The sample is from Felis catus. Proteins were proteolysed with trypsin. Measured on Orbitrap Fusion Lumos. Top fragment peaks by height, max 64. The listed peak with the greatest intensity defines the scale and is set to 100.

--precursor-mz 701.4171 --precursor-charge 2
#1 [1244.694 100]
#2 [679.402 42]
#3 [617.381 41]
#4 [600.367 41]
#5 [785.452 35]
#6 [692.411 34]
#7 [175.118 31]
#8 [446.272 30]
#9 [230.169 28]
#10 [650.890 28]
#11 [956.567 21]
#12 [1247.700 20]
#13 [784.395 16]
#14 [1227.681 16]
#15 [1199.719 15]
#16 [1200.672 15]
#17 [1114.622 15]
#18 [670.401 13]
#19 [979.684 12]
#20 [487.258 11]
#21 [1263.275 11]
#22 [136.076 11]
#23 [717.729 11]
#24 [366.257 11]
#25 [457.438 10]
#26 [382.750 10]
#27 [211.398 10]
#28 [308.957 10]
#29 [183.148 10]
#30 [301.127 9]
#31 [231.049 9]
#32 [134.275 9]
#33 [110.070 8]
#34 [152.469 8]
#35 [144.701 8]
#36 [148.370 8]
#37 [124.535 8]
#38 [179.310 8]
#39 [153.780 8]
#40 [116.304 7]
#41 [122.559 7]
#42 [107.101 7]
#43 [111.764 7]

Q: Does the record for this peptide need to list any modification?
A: Yes, the peptide is modified: a TMT 6/10/11-plex tag on K4.

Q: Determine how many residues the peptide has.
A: Residue count: 11.

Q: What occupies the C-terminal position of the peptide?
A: R = arginine.

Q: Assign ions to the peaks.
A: 175.118 y1 +R; 446.272 y4 +ASI; 785.452 y7 +PIE; 1199.719 y9 +GK(tmt); 600.367 y9++; 650.890 y10++ +T; 617.381 b4; 956.567 b7 +PIE; 1114.622 b9 +AS; 692.411 precursor-H2O++; 230.169 cleaved tag

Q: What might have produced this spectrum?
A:
1. TTGK(tmt)PIEASIR	99%

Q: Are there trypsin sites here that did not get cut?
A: No, none.

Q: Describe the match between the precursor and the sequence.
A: m/z (calc) = 701.4168; error = +0.4 ppm.